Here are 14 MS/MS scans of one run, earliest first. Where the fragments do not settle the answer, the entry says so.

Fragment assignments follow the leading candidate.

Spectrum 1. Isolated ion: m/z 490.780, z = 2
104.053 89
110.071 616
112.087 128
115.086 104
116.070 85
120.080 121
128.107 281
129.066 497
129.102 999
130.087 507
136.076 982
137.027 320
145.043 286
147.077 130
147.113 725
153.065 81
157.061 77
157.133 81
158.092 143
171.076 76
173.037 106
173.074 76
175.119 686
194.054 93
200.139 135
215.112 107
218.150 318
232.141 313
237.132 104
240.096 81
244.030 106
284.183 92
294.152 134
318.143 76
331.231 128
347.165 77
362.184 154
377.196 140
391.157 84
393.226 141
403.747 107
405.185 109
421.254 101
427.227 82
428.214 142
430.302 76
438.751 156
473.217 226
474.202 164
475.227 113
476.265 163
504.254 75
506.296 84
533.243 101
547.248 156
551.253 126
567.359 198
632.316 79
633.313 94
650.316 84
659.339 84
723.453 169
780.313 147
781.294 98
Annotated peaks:
m/z 147.113: y(1) +K
m/z 218.150: y(2) +A
m/z 331.231: y(3) +I
m/z 430.302: y(4) +V
m/z 567.359: y(5) +H
m/z 284.183: y(5)^2
m/z 723.453: y(7) +GV
m/z 403.747: y(8)^2 +T(-h2o)
m/z 551.253: b(6)
m/z 650.316: b(7) +V
m/z 129.102: y(1)-H2O
m/z 130.087: y(1)-NH3
m/z 200.139: y(2)-H2O
m/z 438.751: y(9)-NH3^2
m/z 157.061: b(2)-H2O
m/z 240.096: b(3)-H2O
m/z 533.243: b(6)-H2O
m/z 632.316: b(7)-H2O
m/z 147.077: a(2)
m/z 393.226: int GVHV
m/z 421.254: int HVIA
m/z 110.071: imm H
Possible peptides: {"SST(-h2o)GVHVIAK": 0.65, "S(-h2o)STGVHVIAK": 0.10, "SS(-h2o)TGVHVIAK": 0.10}
Measured neutral mass: 979.545 Da

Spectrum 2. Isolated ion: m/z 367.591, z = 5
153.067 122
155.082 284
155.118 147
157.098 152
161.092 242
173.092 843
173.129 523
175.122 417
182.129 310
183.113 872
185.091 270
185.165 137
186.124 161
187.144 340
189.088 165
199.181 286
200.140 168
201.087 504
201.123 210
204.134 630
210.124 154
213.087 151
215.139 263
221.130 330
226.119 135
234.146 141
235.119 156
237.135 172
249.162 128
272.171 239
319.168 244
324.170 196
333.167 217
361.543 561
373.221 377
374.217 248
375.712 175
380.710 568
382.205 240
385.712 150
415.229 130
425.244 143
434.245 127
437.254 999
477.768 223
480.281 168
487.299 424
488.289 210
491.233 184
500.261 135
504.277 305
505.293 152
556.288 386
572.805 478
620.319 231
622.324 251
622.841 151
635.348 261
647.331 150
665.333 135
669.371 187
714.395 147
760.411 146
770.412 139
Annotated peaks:
m/z 204.134: y(2) +GK
m/z 480.281: y(4) +LY
m/z 714.395: y(6) +PH
m/z 504.277: y(8)^2 +VH(cam)
m/z 572.805: y(9)^2 +H
m/z 382.205: y(9)^3
m/z 415.229: y(10)^3 +V
m/z 201.087: b(2) +AE
m/z 186.124: y(2)-H2O
m/z 173.092: a(2)
Possible peptides: {"AETTSTVHVH(cam)PHLYGK": 0.30, "AETTSTVH(cam)VHPHLYGK": 0.10, "something else": 0.60}
Measured neutral mass: 1832.919 Da

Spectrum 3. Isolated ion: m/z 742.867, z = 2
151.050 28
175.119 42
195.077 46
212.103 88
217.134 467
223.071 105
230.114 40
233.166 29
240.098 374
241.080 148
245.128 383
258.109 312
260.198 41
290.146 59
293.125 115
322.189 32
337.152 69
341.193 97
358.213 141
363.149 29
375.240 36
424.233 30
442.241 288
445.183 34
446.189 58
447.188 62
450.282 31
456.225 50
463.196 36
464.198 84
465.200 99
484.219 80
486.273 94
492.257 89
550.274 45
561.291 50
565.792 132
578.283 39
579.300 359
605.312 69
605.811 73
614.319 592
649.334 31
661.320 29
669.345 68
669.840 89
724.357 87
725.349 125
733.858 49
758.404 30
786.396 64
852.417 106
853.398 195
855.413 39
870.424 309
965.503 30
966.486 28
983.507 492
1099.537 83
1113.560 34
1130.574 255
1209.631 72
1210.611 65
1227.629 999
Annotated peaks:
m/z 341.193: y(2) +H(cam)K
m/z 442.241: y(3) +T
m/z 579.300: y(4) +H
m/z 870.424: y(6) +QY
m/z 983.507: y(7) +L
m/z 492.257: y(7)^2
m/z 1130.574: y(8) +F
m/z 565.792: y(8)^2
m/z 1227.629: y(9) +P
m/z 614.319: y(9)^2
m/z 258.109: b(2) +EQ
m/z 424.233: y(3)-H2O
m/z 561.291: y(4)-H2O
m/z 724.357: y(5)-H2O
m/z 852.417: y(6)-H2O
m/z 853.398: y(6)-NH3
m/z 965.503: y(7)-H2O
m/z 966.486: y(7)-NH3
m/z 1210.611: y(9)-NH3
m/z 605.312: y(9)-H2O^2
m/z 669.345: y(10)-H2O^2
m/z 669.840: y(10)-NH3^2
m/z 240.098: b(2)-H2O
m/z 241.080: b(2)-NH3
m/z 337.152: b(3)-H2O
m/z 484.219: b(4)-H2O
m/z 230.114: a(2)
m/z 733.858: parent-H2O^2
m/z 217.134: int PF-CO
m/z 245.128: int PF
m/z 358.213: int PFL
m/z 486.273: int QPFL
m/z 649.334: int PFLQY
m/z 786.396: int PFLQYH
m/z 605.811: y(9)-H2O^2 M+1
Possible peptides: {"EQPFLQYHTH(cam)K": 0.70, "something else": 0.30}
Measured neutral mass: 1483.719 Da

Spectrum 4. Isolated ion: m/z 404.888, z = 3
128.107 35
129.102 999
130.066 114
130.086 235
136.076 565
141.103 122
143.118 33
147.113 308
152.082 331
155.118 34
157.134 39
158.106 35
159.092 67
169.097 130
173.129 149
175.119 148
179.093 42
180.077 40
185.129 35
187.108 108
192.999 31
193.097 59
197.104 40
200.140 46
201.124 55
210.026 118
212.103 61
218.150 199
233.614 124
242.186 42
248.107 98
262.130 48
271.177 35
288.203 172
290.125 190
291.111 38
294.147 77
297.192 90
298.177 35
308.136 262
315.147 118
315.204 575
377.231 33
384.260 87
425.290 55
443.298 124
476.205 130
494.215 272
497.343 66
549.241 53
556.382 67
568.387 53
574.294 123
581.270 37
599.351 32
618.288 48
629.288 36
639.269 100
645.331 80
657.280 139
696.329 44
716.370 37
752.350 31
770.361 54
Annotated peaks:
m/z 147.113: y(1) +K
m/z 218.150: y(2) +A
m/z 315.204: y(3) +P
m/z 158.106: y(3)^2
m/z 443.298: y(4) +K
m/z 556.382: y(5) +L
m/z 180.077: b(1) +(ac)-H
m/z 308.136: b(2) +Q
m/z 494.215: b(3) +W
m/z 657.280: b(4) +Y
m/z 770.361: b(5) +L
m/z 129.102: y(1)-H2O
m/z 130.086: y(1)-NH3
m/z 200.140: y(2)-H2O
m/z 201.124: y(2)-NH3
m/z 297.192: y(3)-H2O
m/z 298.177: y(3)-NH3
m/z 425.290: y(4)-H2O
m/z 290.125: b(2)-H2O
m/z 291.111: b(2)-NH3
m/z 476.205: b(3)-H2O
m/z 639.269: b(4)-H2O
m/z 752.350: b(5)-H2O
m/z 152.082: a(1)
m/z 629.288: a(4)
m/z 141.103: int PA-CO
m/z 169.097: int PA
m/z 242.186: int LK
m/z 315.147: int QW
m/z 136.076: imm Y
m/z 159.092: imm W
Possible peptides: {"(ac)-HQWYLKPAK": 0.90}
Molecular formula: C59H85N15O13 | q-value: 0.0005 | Measured neutral mass: 1211.642 Da | Order taken from the database: none

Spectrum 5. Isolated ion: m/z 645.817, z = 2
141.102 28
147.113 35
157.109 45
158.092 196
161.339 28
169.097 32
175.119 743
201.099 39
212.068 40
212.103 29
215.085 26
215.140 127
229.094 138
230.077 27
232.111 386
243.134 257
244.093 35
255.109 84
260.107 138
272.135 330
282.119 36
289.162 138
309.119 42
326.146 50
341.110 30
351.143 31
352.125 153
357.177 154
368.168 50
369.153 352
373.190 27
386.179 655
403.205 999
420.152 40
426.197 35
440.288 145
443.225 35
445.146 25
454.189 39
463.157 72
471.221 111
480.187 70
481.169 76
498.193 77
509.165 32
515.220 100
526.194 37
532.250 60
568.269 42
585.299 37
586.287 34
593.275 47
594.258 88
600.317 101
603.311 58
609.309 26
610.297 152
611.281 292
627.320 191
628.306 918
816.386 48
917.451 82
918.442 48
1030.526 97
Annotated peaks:
m/z 147.113: y(1) +K
m/z 440.288: y(4) +PPV
m/z 600.317: y(5) +C(cam)
m/z 816.386: y(7) +TD
m/z 917.451: y(8) +T
m/z 1030.526: y(9) +L
m/z 260.107: b(2) +C(cam)V
m/z 373.190: b(3) +L
m/z 232.111: a(2)
Possible peptides: {"C(cam)VLTTDC(cam)PPVK as its M+1 isotope": 0.70, "something else": 0.30}
Measured neutral mass: 1289.619 Da (M+1 peak)

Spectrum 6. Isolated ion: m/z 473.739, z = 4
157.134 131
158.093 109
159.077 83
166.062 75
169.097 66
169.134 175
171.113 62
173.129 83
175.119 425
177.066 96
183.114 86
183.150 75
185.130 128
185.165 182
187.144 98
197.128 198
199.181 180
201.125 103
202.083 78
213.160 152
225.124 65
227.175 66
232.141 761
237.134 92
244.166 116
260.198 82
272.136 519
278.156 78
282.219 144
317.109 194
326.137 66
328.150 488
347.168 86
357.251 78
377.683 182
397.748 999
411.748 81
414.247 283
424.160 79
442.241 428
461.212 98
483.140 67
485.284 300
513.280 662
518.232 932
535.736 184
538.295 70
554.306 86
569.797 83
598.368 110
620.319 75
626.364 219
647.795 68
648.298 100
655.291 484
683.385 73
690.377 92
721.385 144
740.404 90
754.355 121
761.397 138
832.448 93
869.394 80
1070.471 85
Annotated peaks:
m/z 175.119: y(1) +R
m/z 232.141: y(2) +G
m/z 347.168: y(3) +D
m/z 461.212: y(4) +N
m/z 518.232: y(5) +G
m/z 655.291: y(6) +H
m/z 328.150: y(6)^2
m/z 754.355: y(7) +V
m/z 377.683: y(7)^2
m/z 869.394: y(8) +D
m/z 1070.471: y(10) +SN
m/z 535.736: y(10)^2
m/z 272.136: b(2) +RD
m/z 442.241: b(4) +GL
m/z 513.280: b(5) +A
m/z 626.364: b(6) +L
m/z 411.748: b(8)^2 +T(-h2o)L
m/z 569.797: b(11)^2 +SND
m/z 158.093: y(1)-NH3
m/z 414.247: a(4)
m/z 485.284: a(5)
m/z 598.368: a(6)
m/z 157.134: int LA-CO
m/z 169.134: int LT(-h2o)-CO
m/z 171.113: int GL
m/z 173.129: int LS-CO
m/z 183.114: int LS-H2O
m/z 185.130: int LA
m/z 197.128: int LT(-h2o)
m/z 201.125: int LS
m/z 202.083: int SN
m/z 237.134: int VH
m/z 317.109: int SND
m/z 424.160: int HGND
Possible peptides: {"RDGLALT(-h2o)LSNDVHGNDGR": 0.85, "something else": 0.15}
Molecular formula: C77H126N28O28 | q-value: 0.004 | Measured neutral mass: 1890.927 Da | Order taken from the database: R1-D2, G3-L4, T7-L8, S9-N10

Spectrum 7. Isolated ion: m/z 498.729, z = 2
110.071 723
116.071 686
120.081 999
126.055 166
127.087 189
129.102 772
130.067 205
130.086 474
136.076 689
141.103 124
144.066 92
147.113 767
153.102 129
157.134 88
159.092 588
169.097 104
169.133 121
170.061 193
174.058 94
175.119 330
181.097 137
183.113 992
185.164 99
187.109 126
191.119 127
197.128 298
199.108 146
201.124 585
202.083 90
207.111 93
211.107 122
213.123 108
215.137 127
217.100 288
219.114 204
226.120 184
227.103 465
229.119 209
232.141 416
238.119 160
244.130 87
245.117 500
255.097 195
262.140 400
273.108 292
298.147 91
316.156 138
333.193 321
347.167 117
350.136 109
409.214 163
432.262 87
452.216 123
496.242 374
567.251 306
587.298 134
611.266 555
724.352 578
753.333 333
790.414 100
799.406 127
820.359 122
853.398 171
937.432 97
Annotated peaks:
m/z 147.113: y(1) +K
m/z 262.140: y(2) +D
m/z 409.214: y(3) +F
m/z 496.242: y(4) +S
m/z 611.266: y(5) +D
m/z 724.352: y(6) +I
m/z 853.398: y(7) +E
m/z 144.066: b(1) +(ac)-T
m/z 273.108: b(2) +E
m/z 129.102: y(1)-H2O
m/z 130.086: y(1)-NH3
m/z 244.130: y(2)-H2O
m/z 255.097: b(2)-H2O
m/z 116.071: a(1)
m/z 245.117: a(2)
m/z 350.136: int DSF
m/z 120.081: imm F
Possible peptides: {"(ac)-TEIDSFDK": 0.90}
Molecular formula: C43H65N9O18 | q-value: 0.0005 | Measured neutral mass: 995.443 Da | Order taken from the database: none

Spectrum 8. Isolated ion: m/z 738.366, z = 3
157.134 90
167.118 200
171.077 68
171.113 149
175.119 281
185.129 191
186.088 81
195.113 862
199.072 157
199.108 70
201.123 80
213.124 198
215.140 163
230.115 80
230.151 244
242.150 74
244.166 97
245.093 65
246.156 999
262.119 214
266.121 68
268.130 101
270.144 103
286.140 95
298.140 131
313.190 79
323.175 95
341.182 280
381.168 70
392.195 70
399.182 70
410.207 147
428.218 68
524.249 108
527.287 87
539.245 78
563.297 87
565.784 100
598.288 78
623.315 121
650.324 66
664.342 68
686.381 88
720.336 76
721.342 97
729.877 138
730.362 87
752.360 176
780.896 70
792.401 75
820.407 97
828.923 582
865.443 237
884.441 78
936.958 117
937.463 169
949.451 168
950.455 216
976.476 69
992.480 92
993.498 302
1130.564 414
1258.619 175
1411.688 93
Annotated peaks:
m/z 175.119: y(1) +R
m/z 246.156: y(2) +A
m/z 524.249: y(4) +YD
m/z 623.315: y(5) +V
m/z 752.360: y(6) +E
m/z 865.443: y(7) +L
m/z 993.498: y(8) +Q
m/z 1130.564: y(9) +H
m/z 565.784: y(9)^2
m/z 1258.619: y(10) +Q
m/z 729.877: y(12)^2 +SL
m/z 828.923: y(14)^2 +PT
m/z 936.958: y(16)^2 +SE
m/z 213.124: b(2) +(ac)-LG
m/z 341.182: b(3) +Q
m/z 428.218: b(4) +S
m/z 976.476: y(8)-NH3
m/z 820.407: y(14)-NH3^2
m/z 884.441: y(15)-H2O^2
m/z 992.480: y(17)-NH3^2
m/z 195.113: b(2)-H2O
m/z 323.175: b(3)-H2O
m/z 410.207: b(4)-H2O
m/z 539.245: b(5)-H2O
m/z 937.463: b(9)-H2O
m/z 185.129: a(2)
m/z 313.190: a(3)
m/z 171.113: int PT-CO
m/z 186.088: int GQ
m/z 199.108: int PT
m/z 201.123: int SL
m/z 242.150: int LQ
m/z 268.130: int PTS-H2O
m/z 286.140: int PTS
m/z 527.287: int PTSLQ
m/z 664.342: int PTSLQH
Possible peptides: {"(ac)-LGQSEPTSLQHQLEVYDAR": 0.85, "something else": 0.15}
Molecular formula: C95H149N27O34 | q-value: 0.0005 | Measured neutral mass: 2212.076 Da | Order taken from the database: L1-G2, P6-T7, S8-L9, Y16-D17

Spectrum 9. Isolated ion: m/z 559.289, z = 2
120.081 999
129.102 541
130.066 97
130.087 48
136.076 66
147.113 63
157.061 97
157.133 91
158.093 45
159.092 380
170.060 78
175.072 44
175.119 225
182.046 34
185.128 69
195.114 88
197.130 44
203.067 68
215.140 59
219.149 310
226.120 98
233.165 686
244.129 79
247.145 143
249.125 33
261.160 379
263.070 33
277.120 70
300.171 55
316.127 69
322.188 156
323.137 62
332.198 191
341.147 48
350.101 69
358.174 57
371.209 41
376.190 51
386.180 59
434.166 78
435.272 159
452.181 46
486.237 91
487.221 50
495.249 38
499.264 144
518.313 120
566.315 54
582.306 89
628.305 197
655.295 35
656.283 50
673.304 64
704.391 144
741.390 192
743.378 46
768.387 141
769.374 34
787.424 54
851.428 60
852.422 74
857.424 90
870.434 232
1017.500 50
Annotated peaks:
m/z 147.113: y(1) +K
m/z 244.129: y(2) +N(-nh3)
m/z 358.174: y(3) +N
m/z 487.221: y(4) +E
m/z 673.304: y(5) +W
m/z 857.424: y(7) +AL
m/z 261.160: b(2) +FI
m/z 332.198: b(3) +A
m/z 129.102: y(1)-H2O
m/z 130.087: y(1)-NH3
m/z 226.120: y(2)-H2O
m/z 341.147: y(3)-NH3
m/z 655.295: y(5)-H2O
m/z 233.165: a(2)
m/z 371.209: int ALW
m/z 120.081: imm F
m/z 159.092: imm W
Possible peptides: {"FIALWENN(-nh3)K": 0.75, "something else": 0.25}
Measured neutral mass: 1116.563 Da

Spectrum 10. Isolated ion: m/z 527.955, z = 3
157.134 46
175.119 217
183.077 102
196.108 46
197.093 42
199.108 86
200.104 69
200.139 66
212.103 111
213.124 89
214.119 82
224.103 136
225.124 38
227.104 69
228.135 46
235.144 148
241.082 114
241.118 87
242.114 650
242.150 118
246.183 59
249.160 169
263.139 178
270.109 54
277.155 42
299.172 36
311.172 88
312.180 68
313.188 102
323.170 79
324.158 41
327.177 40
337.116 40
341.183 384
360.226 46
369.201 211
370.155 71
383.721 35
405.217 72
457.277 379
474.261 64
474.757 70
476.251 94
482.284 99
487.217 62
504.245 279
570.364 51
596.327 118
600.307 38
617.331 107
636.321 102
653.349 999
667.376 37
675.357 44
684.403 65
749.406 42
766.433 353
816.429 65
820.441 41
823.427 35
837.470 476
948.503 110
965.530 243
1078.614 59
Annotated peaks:
m/z 175.119: y(1) +R
m/z 312.180: y(2) +H
m/z 369.201: y(3) +G
m/z 482.284: y(4) +L
m/z 596.327: y(5) +N
m/z 653.349: y(6) +G
m/z 327.177: y(6)^2
m/z 766.433: y(7) +I
m/z 383.721: y(7)^2
m/z 837.470: y(8) +A
m/z 965.530: y(9) +Q
m/z 1078.614: y(10) +I
m/z 242.114: b(2) +(ac)-AQ
m/z 341.183: b(3) +V
m/z 504.245: b(4) +Y
m/z 617.331: b(5) +I
m/z 816.429: b(7) +QA
m/z 636.321: y(6)-NH3
m/z 749.406: y(7)-NH3
m/z 820.441: y(8)-NH3
m/z 948.503: y(9)-NH3
m/z 474.757: y(9)-NH3^2
m/z 224.103: b(2)-H2O
m/z 323.170: b(3)-H2O
m/z 324.158: b(3)-NH3
m/z 487.217: b(4)-NH3
m/z 600.307: b(5)-NH3
m/z 214.119: a(2)
m/z 313.188: a(3)
m/z 476.251: a(4)
m/z 200.104: int QA
m/z 200.139: int QV-CO
m/z 228.135: int QV
m/z 235.144: int VY-CO
m/z 242.150: int IQ
m/z 249.160: int YI-CO
m/z 263.139: int VY
m/z 277.155: int YI
m/z 405.217: int YIQ
Possible peptides: {"(ac)-AQVYIQAIGNLGHR": 0.80, "something else": 0.20}
Measured neutral mass: 1580.843 Da

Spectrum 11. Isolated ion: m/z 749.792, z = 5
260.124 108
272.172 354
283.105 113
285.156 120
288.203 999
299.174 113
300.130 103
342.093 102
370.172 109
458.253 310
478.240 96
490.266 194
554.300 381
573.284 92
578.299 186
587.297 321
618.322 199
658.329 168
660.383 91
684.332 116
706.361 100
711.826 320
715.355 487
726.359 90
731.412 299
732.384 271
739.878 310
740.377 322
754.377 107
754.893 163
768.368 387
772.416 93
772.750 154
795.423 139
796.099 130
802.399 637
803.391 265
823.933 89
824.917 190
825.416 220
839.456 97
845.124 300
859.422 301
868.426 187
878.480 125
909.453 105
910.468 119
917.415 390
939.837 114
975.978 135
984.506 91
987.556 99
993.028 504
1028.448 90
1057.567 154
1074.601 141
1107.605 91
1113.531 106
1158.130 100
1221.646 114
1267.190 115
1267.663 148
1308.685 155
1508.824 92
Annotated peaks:
m/z 288.203: y(2) +LR
m/z 490.266: y(4) +SD
m/z 618.322: y(5) +Q
m/z 731.412: y(6) +L
m/z 987.556: y(8) +K(cam)A
m/z 1074.601: y(9) +S
m/z 1221.646: y(10) +F
m/z 1308.685: y(11) +S
m/z 1508.824: y(13) +SL
m/z 754.893: y(13)^2
m/z 993.028: y(17)^2
m/z 1107.605: y(19)^2 +TK
m/z 1158.130: y(20)^2 +T
m/z 772.416: y(20)^3
m/z 796.099: y(21)^3 +A
m/z 1267.190: y(22)^2 +F
m/z 845.124: y(22)^3
m/z 939.837: y(25)^3 +NAV
m/z 732.384: y(33)^5
m/z 260.124: b(3) +SAT
m/z 1113.531: b(11)
m/z 1057.567: y(9)-NH3
m/z 984.506: y(17)-NH3^2
m/z 370.172: b(4)-H2O
m/z 285.156: int NAV
m/z 299.174: int INA
m/z 300.130: int QGN
m/z 772.750: y(20)^3 M+1
Possible peptides: {"SATQGNQQINAVFATTKPEIHSLSFSK(cam)ALQSDLR": 0.75, "something else": 0.25}
Measured neutral mass: 3743.924 Da

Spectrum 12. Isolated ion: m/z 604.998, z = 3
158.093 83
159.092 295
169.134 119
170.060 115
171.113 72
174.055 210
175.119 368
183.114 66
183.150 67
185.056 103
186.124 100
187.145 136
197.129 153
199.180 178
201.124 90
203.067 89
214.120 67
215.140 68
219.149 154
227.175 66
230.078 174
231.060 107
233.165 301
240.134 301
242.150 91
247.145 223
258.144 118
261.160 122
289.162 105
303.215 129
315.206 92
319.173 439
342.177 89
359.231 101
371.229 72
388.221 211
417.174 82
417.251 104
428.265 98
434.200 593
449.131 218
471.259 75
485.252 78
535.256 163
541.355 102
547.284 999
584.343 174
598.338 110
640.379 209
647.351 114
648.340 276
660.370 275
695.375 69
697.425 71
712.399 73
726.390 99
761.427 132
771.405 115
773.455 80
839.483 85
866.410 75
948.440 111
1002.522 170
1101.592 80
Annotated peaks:
m/z 175.119: y(1) +R
m/z 319.173: y(3) +GS
m/z 434.200: y(4) +D
m/z 547.284: y(5) +I
m/z 660.370: y(6) +I
m/z 773.455: y(7) +L
m/z 1002.522: y(9) +N(deam)N
m/z 1101.592: y(10) +V
m/z 258.144: b(3) +GSI
m/z 371.229: b(4) +I
m/z 712.399: b(7) +QNV
m/z 158.093: y(1)-NH3
m/z 417.174: y(4)-NH3
m/z 240.134: b(3)-H2O
m/z 695.375: b(7)-NH3
m/z 342.177: int QNV
Possible peptides: {"GSIIQNVVN(deam)NLIIDGSR": 0.55, "GSIIQNVVNN(deam)LIIDGSR": 0.40}
Measured neutral mass: 1811.972 Da

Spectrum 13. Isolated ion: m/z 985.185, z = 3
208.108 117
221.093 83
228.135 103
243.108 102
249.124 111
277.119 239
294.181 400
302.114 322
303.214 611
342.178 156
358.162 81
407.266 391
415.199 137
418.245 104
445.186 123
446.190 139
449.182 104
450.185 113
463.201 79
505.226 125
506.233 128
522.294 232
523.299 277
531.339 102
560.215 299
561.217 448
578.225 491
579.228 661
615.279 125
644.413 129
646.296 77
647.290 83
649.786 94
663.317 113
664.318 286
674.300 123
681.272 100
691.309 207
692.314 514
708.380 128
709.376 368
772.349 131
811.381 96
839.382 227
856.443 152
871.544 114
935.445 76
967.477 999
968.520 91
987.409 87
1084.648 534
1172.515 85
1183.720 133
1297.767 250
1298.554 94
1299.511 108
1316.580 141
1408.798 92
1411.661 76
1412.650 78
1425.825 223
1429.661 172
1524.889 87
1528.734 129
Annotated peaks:
m/z 303.214: y(2) +KR
m/z 418.245: y(3) +D
m/z 644.413: y(5) +II
m/z 871.544: y(7) +NL
m/z 1084.648: y(9) +VN
m/z 1183.720: y(10) +V
m/z 1297.767: y(11) +N
m/z 1425.825: y(12) +Q
m/z 1524.889: y(13) +V
m/z 772.349: b(6)
m/z 1172.515: b(10)
m/z 615.279: b(11)^2 +G
m/z 1316.580: b(12) +S
m/z 1429.661: b(13) +I
m/z 1528.734: b(14) +V
m/z 935.445: b(17)^2 +QNV
m/z 1408.798: y(12)-NH3
m/z 1298.554: b(12)-H2O
m/z 649.786: b(12)-H2O^2
m/z 1411.661: b(13)-H2O
m/z 1412.650: b(13)-NH3
m/z 243.108: int GQG
m/z 342.178: int VQN
Possible peptides: {"KSLEYESQGQGSIVQNVVNNLIIDKR + a sodium ion in place of a proton (+21.982 Da) (site open)": 0.90}
Measured neutral mass: 2952.533 Da

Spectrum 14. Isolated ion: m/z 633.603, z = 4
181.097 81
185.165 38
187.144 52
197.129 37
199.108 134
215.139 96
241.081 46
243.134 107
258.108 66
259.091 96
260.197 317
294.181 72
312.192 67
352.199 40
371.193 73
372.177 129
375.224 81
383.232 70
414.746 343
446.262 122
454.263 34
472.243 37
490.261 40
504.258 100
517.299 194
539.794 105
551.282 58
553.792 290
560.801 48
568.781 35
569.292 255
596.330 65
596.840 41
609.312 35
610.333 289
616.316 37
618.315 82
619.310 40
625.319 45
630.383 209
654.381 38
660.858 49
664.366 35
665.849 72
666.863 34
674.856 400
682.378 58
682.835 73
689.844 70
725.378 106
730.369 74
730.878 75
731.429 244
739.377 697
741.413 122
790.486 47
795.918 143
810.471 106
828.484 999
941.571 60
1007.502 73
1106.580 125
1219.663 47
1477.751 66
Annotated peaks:
m/z 260.197: y(2) +LK
m/z 375.224: y(3) +D
m/z 446.262: y(4) +A
m/z 517.299: y(5) +A
m/z 630.383: y(6) +L
m/z 731.429: y(7) +T
m/z 828.484: y(8) +P
m/z 414.746: y(8)^2
m/z 941.571: y(9) +L
m/z 215.139: b(2) +LT
m/z 352.199: b(3) +H
m/z 1007.502: b(8)
m/z 504.258: b(8)^2
m/z 1106.580: b(9) +V
m/z 553.792: b(9)^2
m/z 1219.663: b(10) +L
m/z 610.333: b(10)^2
m/z 674.856: b(11)^2 +E
m/z 1477.751: b(12) +E
m/z 739.377: b(12)^2
m/z 795.918: b(13)^2 +I
m/z 810.471: y(8)-H2O
m/z 197.129: b(2)-H2O
m/z 665.849: b(11)-H2O^2
m/z 730.369: b(12)-H2O^2
m/z 187.144: a(2)
m/z 181.097: int PT-H2O
m/z 199.108: int PT
m/z 241.081: int EE-H2O
m/z 243.134: int LE
m/z 258.108: int AAD
m/z 259.091: int EE
m/z 294.181: int LPT-H2O
m/z 312.192: int LPT
m/z 371.193: int LAAD
m/z 372.177: int LEE
m/z 383.232: int PTLA
m/z 569.292: int PTLAAD
Possible peptides: {"LTHK(cam)HDAFVLEEILPTLAADLK": 0.40, "LTHKH(cam)DAFVLEEILPTLAADLK": 0.25, "LTH(cam)KHDAFVLEEILPTLAADLK": 0.05, "something else": 0.30}
Measured neutral mass: 2530.383 Da

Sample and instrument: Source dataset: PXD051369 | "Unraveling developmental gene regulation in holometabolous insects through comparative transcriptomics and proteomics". Organism(s): Bombyx mori. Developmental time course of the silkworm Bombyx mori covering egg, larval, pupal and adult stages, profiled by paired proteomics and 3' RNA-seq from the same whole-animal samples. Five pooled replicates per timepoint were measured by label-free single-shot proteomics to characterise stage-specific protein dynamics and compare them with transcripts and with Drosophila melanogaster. Sample conditions: material: whole animal; time: egg, freshly laid (white); stage: egg. Proteins were proteolysed with trypsin. Run on Orbitrap Exploris 480, fragmented with HCD.